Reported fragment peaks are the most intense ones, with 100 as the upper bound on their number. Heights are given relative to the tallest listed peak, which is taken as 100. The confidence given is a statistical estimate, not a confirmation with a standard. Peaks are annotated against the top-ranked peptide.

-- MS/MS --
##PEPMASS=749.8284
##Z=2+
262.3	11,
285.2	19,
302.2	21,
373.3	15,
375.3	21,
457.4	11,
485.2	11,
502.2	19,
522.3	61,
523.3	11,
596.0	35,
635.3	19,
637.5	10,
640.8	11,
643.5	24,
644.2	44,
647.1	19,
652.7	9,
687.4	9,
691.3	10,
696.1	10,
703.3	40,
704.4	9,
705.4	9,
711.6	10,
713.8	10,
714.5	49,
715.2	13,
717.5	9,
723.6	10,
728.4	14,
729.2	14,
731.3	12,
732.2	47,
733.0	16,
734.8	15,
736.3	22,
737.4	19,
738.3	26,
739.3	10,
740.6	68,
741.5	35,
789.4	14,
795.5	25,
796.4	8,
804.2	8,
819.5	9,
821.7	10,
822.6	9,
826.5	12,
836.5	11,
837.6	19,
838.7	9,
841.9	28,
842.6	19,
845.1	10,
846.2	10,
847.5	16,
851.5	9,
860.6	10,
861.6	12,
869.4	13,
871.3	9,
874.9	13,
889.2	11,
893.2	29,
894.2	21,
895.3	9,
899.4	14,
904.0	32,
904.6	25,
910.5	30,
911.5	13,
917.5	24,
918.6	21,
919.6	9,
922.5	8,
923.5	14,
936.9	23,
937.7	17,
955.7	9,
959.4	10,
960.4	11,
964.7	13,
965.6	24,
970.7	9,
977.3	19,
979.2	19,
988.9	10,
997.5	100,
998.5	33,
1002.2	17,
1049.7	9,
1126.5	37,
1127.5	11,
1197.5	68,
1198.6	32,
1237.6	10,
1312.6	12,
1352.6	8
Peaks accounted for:
| m/z | ion |
|---|---|
| 262.3 | y2+ |
| 375.3 | y3+ |
| 522.3 | y4+ |
| 635.3 | y5+ |
| 795.5 | y6+ |
| 910.5 | y7+ |
| 997.5 | y8+ |
| 1126.5 | y9+ |
| 1197.5 | y10+ |
| 1312.6 | y11+ |
| 302.2 | b2+ |
| 373.3 | b3+ |
| 502.2 | b4+ |
| 977.3 | b8+ |
| 1237.6 | b10+ |
| 1352.6 | b11+ |
| 740.6 | prec-H2O++ |
| 523.3 | y4+ isotope |
| 796.4 | y6+ isotope |
| 911.5 | y7+ isotope |
| 998.5 | y8+ isotope |
| 1127.5 | y9+ isotope |
| 1198.6 | y10+ isotope |
Shortlist: {"WDAESDC[Carbamidomethyl]IFLDK": "firm, 99%"}
Modified residues: carbamidomethylation on C7; Molecular formula: C66H95N15O23S; Calculated mass: 1497.6446 Da; Bond coverage: 11 of 11; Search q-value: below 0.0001; Order not fixed by the main ion series: none

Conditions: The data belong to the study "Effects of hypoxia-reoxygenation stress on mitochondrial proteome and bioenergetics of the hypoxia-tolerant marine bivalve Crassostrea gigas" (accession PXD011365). The sample was prepared from Magallana gigas. Sample conditions: material: gill mitochondria; extract: phosphoprotein-enriched mitochondrial proteins. Protease for the digest: trypsin. Expect fragment mass errors of up to 0.5 m/z.